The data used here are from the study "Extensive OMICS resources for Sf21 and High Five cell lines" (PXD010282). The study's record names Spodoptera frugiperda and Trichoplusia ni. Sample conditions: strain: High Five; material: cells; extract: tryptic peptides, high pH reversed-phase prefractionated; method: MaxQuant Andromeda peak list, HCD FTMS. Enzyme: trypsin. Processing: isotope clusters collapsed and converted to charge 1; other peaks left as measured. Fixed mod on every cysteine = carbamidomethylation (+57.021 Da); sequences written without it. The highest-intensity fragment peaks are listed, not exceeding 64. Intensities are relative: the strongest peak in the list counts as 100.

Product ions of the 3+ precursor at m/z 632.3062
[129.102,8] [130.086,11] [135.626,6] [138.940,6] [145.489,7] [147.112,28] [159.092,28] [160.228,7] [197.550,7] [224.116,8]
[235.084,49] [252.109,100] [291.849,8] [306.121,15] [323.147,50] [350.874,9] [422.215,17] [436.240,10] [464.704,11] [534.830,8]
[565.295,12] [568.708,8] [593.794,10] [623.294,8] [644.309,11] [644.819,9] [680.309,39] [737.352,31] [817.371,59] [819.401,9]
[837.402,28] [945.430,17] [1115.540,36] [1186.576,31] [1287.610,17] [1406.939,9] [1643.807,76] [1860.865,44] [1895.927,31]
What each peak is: y1-H2O 129.102, y1-NH3 130.086, y1 147.112, y3-H2O²⁺ 159.092, a2 224.116, b2-NH3 235.084, b2 252.109, b3-NH3 306.121, b3 323.147, b4 422.215, y4 436.240, y8-NH3²⁺ 464.704, y11²⁺ 593.794, y12²⁺ 644.309, y6 680.309, y13²⁺ 737.352, y7 817.371, b8-H2O 819.401, b8 837.402, y8 945.430, y10 1115.540, y11 1186.576, y12 1287.610, y15 1643.807
Proposed peptide: NHAVWTAGIQHDETSTK
Certainty: confident
Lower-ranked matches: none in contention
Modifications: none; Chemical formula: C81H123N25O28; Intensity explained: 79%; Bond coverage: 12 of 16; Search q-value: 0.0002; Protein match: Protein furry isoform X1 (LOC113504291, A0A7E5WQ86); Species: Trichoplusia ni